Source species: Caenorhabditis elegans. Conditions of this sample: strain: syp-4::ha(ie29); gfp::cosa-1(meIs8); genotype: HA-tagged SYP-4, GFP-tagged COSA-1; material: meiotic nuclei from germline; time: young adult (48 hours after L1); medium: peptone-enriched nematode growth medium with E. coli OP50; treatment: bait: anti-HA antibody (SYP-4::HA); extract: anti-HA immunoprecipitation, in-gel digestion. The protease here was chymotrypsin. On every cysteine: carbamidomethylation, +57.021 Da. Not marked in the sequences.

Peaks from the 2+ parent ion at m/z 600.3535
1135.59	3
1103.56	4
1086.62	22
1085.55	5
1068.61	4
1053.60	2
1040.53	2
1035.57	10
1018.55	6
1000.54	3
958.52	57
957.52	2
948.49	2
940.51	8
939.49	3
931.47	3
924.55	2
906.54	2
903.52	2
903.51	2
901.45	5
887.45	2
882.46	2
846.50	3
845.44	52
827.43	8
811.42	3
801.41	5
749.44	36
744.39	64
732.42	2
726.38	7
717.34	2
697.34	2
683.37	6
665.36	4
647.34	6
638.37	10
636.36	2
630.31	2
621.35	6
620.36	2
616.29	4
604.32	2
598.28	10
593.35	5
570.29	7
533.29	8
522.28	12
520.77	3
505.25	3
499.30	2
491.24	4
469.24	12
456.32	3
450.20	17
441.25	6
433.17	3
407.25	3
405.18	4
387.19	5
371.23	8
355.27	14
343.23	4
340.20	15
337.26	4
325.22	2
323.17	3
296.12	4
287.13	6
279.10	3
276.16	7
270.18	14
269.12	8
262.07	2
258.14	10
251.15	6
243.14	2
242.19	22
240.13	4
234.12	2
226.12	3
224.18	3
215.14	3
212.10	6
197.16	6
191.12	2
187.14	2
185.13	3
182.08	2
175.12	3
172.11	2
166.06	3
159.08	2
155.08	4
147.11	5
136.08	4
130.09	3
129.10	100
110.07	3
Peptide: IKITPNKEEK
Estimated confidence: 0.99
Mods: none
Elemental formula: C53H94N14O17
Monoisotopic mass: 1198.6921 Da
Error: +0.3 ppm
Share of listed intensity explained: 61%
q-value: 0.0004
From protein: Heat shock protein 90 (hsp-90, Q18688)
Protein's organism: Caenorhabditis elegans
Neutral mass: 1198.692 Da
Order not fixed by the main ion series: K7-E8
Fragment assignments: [(129.10, "y1-H2O"), (130.09, "y1-NH3"), (147.11, "y1"), (187.14, "IT-CO internal"), (212.10, "PN internal"), (215.14, "IT internal"), (224.18, "b2-H2O"), (242.19, "b2"), (243.14, "NK internal"), (258.14, "y2-H2O"), (276.16, "y2"), (325.22, "KIT-H2O internal"), (337.26, "b3-H2O"), (340.20, "PNK internal"), (343.23, "KIT internal"), (355.27, "b3"), (387.19, "y3-H2O"), (441.25, "TPNK internal"), (456.32, "b4"), (469.24, "PNKE internal"), (533.29, "y4"), (598.28, "PNKEE internal"), (630.31, "y5-NH3"), (647.34, "y5"), (726.38, "y6-H2O"), (744.39, "y6"), (827.43, "y7-H2O"), (845.44, "y7"), (906.54, "b8-H2O"), (924.55, "b8"), (940.51, "y8-H2O"), (958.52, "y8"), (1053.60, "b9"), (1068.61, "y9-H2O"), (1086.62, "y9")]